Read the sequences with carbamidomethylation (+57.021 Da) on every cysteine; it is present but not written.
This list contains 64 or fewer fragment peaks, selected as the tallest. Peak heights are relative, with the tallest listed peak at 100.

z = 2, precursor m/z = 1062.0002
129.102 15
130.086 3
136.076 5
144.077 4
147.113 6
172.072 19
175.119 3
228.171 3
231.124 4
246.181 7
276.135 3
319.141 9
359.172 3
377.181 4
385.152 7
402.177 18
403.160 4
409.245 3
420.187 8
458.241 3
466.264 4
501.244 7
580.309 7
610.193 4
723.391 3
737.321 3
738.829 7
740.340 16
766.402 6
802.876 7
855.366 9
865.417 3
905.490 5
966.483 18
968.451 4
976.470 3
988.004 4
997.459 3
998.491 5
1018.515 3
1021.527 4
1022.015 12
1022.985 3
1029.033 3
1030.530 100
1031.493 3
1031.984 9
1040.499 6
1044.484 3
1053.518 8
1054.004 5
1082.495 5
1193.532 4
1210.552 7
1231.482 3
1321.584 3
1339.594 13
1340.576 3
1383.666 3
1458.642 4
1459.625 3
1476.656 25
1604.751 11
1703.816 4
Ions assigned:
mz,ion
129.102,y_1-H2O
130.086,y_1-NH3
136.076,imm Y
144.077,a_1
147.113,y_1
172.072,b_1
228.171,y_2-H2O
246.181,y_2
319.141,b_2
377.181,internal-GGYV
402.177,b_3-H2O
403.160,b_3-NH3
409.245,y_3
420.187,b_3
466.264,y_4
501.244,b_4-H2O
580.309,y_6
738.829,y_13 2+
740.340,y_7
766.402,b_6-H2O
802.876,y_14 2+
855.366,y_8
968.451,y_9
976.470,y_17 2+
1082.495,y_10
1193.532,y_11-NH3
1210.552,y_11
1321.584,y_12-H2O
1339.594,y_12
1383.666,b_11
1458.642,y_13-H2O
1459.625,y_13-NH3
1476.656,y_13
1604.751,y_14
1703.816,y_15
Proposed sequence: [Carbamyl]-QFTVKHEQNIDCGGGYVK
Reliability: 0.99
Elemental formula: C91H139N27O30S
Calculated mass: 2121.9902 Da
Precursor error: -2.0 ppm
Intensity explained: 52%
Protein match: Calreticulin (CALR, P27797)
Taxon: Homo sapiens
Residues whose order the peaks leave open: none

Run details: The sample was sourced from Homo sapiens. Recorded for this sample: clinical group: histologically normal; time: adult; material: natural killer cells; extract: basic reversed-phase peptide fractionation; method: basic reversed-phase fractionation, LTQ Orbitrap Elite; fraction: 23. Ions fragmented via HCD.